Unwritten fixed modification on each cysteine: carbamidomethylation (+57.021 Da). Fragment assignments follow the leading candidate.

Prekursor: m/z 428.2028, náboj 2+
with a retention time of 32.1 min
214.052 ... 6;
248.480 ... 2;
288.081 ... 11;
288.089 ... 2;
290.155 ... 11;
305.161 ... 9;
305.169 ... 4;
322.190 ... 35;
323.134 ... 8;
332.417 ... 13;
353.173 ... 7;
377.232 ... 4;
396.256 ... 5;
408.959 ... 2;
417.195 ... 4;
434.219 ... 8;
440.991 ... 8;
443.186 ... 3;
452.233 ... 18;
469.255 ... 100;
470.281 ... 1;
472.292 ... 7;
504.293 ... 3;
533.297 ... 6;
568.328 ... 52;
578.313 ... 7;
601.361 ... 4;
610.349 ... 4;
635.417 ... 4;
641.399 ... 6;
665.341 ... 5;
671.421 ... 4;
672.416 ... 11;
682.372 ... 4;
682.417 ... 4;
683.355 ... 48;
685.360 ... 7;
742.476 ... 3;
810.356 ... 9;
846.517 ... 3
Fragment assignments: y2 +FR 322.190, y3 +F 469.255, y4 +V 568.328, y5 +D 683.355, b3 +GDD 288.081, y2-NH3 305.161, y3-NH3 452.233, y5-H2O 665.341
Match: GDDVFFR, confident, 99%
Theoretical neutral mass: 854.3923 Da | Mass error: -1.4 ppm | Explained intensity: 62% | Source protein: TonB-dependent receptor (CCNA_00138, A0A0H3C625) | Organism: Caulobacter vibrioides | Neutral mass: 854.391 Da

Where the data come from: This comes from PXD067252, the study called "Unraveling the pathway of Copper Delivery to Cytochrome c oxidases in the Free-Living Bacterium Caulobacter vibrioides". Taxon: Caulobacter vibrioides NA1000. Conditions of this sample: strain: NA1000; material: whole cells. The peptides result from digestion with trypsin. Instrument of acquisition: timsTOF Pro.